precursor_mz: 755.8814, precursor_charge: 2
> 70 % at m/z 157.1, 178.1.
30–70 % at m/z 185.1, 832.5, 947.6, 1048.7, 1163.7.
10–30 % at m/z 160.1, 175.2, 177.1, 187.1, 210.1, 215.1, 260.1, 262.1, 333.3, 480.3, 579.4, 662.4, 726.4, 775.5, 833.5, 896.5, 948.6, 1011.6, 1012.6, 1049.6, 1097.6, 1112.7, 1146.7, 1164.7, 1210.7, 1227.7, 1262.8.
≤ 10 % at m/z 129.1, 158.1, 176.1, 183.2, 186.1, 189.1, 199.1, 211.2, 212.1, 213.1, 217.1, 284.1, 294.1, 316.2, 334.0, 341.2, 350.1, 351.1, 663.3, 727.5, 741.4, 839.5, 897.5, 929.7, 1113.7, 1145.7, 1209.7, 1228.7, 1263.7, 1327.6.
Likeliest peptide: AIVDTN[Deamidated]GIM[Oxidation]VFGTR
Conf.: 98%
Formula: C65H107N17O22S
Mass error: -1.0 ppm
Explained intensity: 37%
Backbone bonds with an ion: 11 of 13
Explained peaks: y1 +R = 175.2, y3 +GT = 333.3, y4 +F = 480.3, y5 +V = 579.4, y6 +M[Oxidation] = 726.4, y7 +I = 839.5, y8 +G = 896.5, y9 +N[Deamidated] = 1011.6, y10 +T = 1112.7, y11 +D = 1227.7, b2 +AI = 185.1, y3-NH3 = 316.2, y11-H2O = 1209.7, y11-NH3 = 1210.7, a2 or y1-H2O = 157.1, y6 isotope = 727.5, y8 isotope = 897.5, y9 isotope = 1012.6, y10 isotope = 1113.7, y11 isotope = 1228.7

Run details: Proteins were digested with trypsin. Precursors were fragmented using HCD. Low-resolution MS/MS; allow 0.5 m/z on fragment masses.